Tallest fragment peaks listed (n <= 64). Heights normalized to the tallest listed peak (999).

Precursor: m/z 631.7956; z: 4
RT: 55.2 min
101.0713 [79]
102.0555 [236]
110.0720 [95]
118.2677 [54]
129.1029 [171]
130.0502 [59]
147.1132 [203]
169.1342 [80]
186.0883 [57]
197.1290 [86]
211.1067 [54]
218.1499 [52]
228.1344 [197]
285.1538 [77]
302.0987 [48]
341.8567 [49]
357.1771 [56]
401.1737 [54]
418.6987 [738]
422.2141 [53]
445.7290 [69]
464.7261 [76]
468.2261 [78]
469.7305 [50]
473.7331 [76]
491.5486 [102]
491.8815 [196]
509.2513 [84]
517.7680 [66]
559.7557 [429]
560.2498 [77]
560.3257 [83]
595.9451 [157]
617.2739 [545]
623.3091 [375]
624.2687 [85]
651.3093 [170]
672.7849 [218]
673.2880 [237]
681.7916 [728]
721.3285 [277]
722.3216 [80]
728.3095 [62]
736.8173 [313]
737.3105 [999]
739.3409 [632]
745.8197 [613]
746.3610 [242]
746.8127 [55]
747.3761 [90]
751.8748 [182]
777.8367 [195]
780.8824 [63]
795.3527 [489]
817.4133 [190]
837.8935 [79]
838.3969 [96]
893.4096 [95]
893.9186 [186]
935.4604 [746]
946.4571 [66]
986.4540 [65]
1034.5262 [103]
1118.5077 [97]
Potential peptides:
1) NAVHSTEPVVQEN[Deamidated]GDEAGEGREAK [99%]
Modifications: deamidation on N13
Monoisotopic mass: 2523.1474 Da
Precursor error: +2.4 ppm
Share of listed intensity explained: 79%
Source protein: Vigilin (HDLBP, Q00341)
Protein positions: 915-938
Taxon: Homo sapiens
Measured neutral mass: 2523.153 Da
Stretches of unproven order: N1-A2, T6-E7, G14-D15, A17-E22
Ions assigned:
101.0713 [79] "imm. Q"
102.0555 [236] "imm. E"
110.0720 [95] "imm. H"
118.2677 [54] "?"
129.1029 [171] "y1-H2O+"
130.0502 [59] "?"
147.1132 [203] "y1+"
169.1342 [80] "int PV-CO"
186.0883 [57] "b2+"
197.1290 [86] "int PV"
211.1067 [54] "?"
218.1499 [52] "y2+"
228.1344 [197] "int VQ"
285.1538 [77] "b3+"
302.0987 [48] "int EN[Deamidated]G"
341.8567 [49] "?"
357.1771 [56] "int VQE"
401.1737 [54] "?"
418.6987 [738] "b8++"
422.2141 [53] "b4+"
445.7290 [69] "?"
464.7261 [76] "y9-H2O++"
468.2261 [78] "b9++"
469.7305 [50] "?"
473.7331 [76] "y9++"
491.5486 [102] "?"
491.8815 [196] "?"
509.2513 [84] "b5+"
517.7680 [66] "b10++"
559.7557 [429] "y11++"
560.2498 [77] "?"
560.3257 [83] "?"
595.9451 [157] "y17+++"
617.2739 [545] "y12++"
623.3091 [375] "?"
624.2687 [85] "?"
651.3093 [170] "?"
672.7849 [218] "y13-H2O++"
673.2880 [237] "y13-NH3++"
681.7916 [728] "y13++"
721.3285 [277] "b7-H2O+"
722.3216 [80] "b7-NH3+"
728.3095 [62] "?"
736.8173 [313] "y14-H2O++"
737.3105 [999] "y14-NH3++"
739.3409 [632] "b7+"
745.8197 [613] "y14++"
746.3610 [242] "?"
746.8127 [55] "?"
747.3761 [90] "?"
751.8748 [182] "?"
777.8367 [195] "?"
780.8824 [63] "?"
795.3527 [489] "y15++"
817.4133 [190] "y8+"
837.8935 [79] "?"
838.3969 [96] "?"
893.4096 [95] "y17++"
893.9186 [186] "y17++ 13C"
935.4604 [746] "b9+"
946.4571 [66] "y9+"
986.4540 [65] "?"
1034.5262 [103] "b10+"
1118.5077 [97] "y11+"

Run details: This sample is of Homo sapiens origin. Sample details: method: Q Exactive, LC-MS/MS. The spectra were recorded with HCD fragmentation.